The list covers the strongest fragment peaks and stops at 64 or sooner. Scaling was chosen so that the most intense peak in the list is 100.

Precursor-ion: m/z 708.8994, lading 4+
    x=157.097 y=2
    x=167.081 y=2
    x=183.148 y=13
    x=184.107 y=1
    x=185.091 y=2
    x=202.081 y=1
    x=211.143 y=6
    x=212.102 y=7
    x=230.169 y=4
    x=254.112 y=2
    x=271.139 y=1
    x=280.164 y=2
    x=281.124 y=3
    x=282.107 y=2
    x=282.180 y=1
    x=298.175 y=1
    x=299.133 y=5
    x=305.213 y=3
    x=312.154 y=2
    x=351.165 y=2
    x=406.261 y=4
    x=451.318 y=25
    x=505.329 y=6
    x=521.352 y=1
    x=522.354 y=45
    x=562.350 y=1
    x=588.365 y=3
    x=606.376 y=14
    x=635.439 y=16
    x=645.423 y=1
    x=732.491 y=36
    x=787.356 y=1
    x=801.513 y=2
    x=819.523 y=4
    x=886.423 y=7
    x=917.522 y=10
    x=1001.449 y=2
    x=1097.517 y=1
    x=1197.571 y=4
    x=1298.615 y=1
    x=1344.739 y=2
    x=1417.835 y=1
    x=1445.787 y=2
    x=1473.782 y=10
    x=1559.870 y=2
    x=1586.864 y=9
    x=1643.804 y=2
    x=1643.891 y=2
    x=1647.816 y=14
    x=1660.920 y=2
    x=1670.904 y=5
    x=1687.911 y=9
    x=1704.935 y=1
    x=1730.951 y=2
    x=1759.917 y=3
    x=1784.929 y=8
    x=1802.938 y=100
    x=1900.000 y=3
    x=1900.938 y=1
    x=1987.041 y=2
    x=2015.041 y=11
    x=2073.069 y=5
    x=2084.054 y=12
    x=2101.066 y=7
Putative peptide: [+304.2071]-TVTPVDVGRDELTDPNSPLAK[+304.2071] (secure, 99%)
Mods: a TMTpro tag on the N-terminus and a TMTpro tag on K21; Formula: C111[13C]14H208N28[15N]4O41; Calculated monoisotopic mass: 2831.5526 Da; Mass error: +5.6 ppm; Share of listed intensity explained: 82%; Bonds covered: 15 of 20; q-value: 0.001; Precursor neutral mass: 2831.568 Da; Order not fixed by the main ion series: P4-D6, V7-D10
Fragment ions: 157.097 int VG | 167.081 int SP-H2O | 183.148 int PL-CO | 184.107 int PN-CO | 185.091 int SP | 202.081 int NS | 211.143 int PL | 212.102 int PN | 280.164 int VTP-H2O | 281.124 int PNS-H2O | 282.180 int PLA | 298.175 int VTP | 299.133 int PNS | 305.213 cleaved tag | 312.154 int PVD | 406.261 b1 | 451.318 y1 | 505.329 b2 | 522.354 y2 | 588.365 b3-H2O | 606.376 b3 | 635.439 y3 | 732.491 y4 | 801.513 y5-H2O | 819.523 y5 | 917.522 b6 | 1344.739 b10 | 1445.787 a11 | 1473.782 b11 | 1586.864 b12 | 1687.911 b13 | 1784.929 b14-H2O | 1802.938 b14 | 1900.000 b15 | 2073.069 a17 | 2084.054 b17-NH3 | 2101.066 b17

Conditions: The proteins were cleaved with trypsin. Spectra from Orbitrap Exploris 480. Processing: isotope clusters collapsed and converted to charge 1; other peaks left as measured.